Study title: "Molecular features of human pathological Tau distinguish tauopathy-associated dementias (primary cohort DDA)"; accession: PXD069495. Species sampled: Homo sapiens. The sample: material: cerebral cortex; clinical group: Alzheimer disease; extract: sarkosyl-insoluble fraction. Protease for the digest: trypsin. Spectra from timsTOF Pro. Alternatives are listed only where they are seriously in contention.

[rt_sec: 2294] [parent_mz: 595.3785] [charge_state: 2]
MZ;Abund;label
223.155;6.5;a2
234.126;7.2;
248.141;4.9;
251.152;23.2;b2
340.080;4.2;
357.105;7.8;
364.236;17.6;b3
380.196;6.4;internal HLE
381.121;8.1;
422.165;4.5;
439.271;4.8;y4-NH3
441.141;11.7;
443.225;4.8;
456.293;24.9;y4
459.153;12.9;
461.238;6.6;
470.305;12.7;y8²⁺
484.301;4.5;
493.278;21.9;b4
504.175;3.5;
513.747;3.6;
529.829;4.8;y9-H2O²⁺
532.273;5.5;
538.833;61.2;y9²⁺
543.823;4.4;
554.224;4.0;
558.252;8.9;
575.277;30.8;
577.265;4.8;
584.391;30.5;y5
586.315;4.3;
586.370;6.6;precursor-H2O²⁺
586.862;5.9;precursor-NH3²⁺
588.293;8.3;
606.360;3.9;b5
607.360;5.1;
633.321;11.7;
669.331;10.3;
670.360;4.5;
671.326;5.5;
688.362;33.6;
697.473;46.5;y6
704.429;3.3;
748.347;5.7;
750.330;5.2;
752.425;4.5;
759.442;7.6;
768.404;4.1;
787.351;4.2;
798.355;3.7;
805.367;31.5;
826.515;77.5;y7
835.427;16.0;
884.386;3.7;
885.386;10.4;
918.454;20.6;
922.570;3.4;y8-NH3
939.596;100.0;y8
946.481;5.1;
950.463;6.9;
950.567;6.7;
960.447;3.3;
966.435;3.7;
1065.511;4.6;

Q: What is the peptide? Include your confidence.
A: IHLEIKPAIR
Reliability: very strong, 99%

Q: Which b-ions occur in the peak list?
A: b2, b3, b4 and b5.

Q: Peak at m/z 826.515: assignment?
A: m/z 826.515 is y7: the last 7 residues (EIKPAIR), charge 1+.